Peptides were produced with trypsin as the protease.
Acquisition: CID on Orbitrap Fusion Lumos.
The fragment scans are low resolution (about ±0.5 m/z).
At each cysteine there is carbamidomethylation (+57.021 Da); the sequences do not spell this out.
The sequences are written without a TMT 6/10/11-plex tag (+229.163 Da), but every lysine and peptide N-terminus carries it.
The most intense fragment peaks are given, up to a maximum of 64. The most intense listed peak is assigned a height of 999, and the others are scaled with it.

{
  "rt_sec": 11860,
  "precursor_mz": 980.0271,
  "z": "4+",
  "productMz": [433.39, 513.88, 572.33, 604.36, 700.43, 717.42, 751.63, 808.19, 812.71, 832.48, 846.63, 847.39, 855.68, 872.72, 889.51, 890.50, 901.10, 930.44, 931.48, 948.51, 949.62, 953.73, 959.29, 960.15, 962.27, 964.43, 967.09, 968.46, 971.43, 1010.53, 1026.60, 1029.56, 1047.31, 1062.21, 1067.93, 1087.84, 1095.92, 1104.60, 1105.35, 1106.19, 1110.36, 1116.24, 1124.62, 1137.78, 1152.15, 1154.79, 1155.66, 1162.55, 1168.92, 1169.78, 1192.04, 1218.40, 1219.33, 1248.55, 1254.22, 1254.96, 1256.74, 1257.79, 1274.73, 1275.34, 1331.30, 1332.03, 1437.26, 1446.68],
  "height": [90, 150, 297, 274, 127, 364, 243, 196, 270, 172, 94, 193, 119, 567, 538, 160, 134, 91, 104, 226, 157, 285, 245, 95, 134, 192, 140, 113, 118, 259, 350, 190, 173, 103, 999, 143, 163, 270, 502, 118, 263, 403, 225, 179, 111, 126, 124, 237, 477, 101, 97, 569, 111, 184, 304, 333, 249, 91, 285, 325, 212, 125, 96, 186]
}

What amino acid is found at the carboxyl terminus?
Lysine, symbol K.

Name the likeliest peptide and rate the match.
NLDQFTPVKIEGYEDQVLITEHGDLGNGK (0.99)

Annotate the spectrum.
- y(2), 433.39
- y(8)++, 513.88
- b(3), 572.33
- y(4), 604.36
- b(4), 700.43
- y(5), 717.42
- b(9)++, 751.63
- b(10)++, 808.19
- y(6), 832.48
- y(14)-H2O++, 846.63
- b(5), 847.39
- y(14)++, 855.68
- b(11)++, 872.72
- y(7), 889.51
- y(7) 13C, 890.50
- b(12)++, 901.10
- b(6)-NH3, 931.48
- b(6), 948.51
- b(6) 13C, 949.62
- b(22)+++, 1010.53
- y(8), 1026.60
- b(23)+++, 1029.56
- b(14)++, 1047.31
- b(24)+++, 1067.93
- y(18)++, 1087.84
- b(15)++, 1104.60
- b(25)+++, 1105.35
- y(26)+++, 1116.24
- y(19)++, 1152.15
- b(16)++, 1168.92
- b(17)++, 1218.40
- y(10), 1256.74
- y(10) 13C, 1257.79
- b(18)++, 1274.73
- b(19)++, 1331.30
- y(22)++ or b(21)-H2O++, 1437.26

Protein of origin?
F-actin-capping protein subunit alpha-2 (Capza2, Q3T1K5), residues 58 to 86.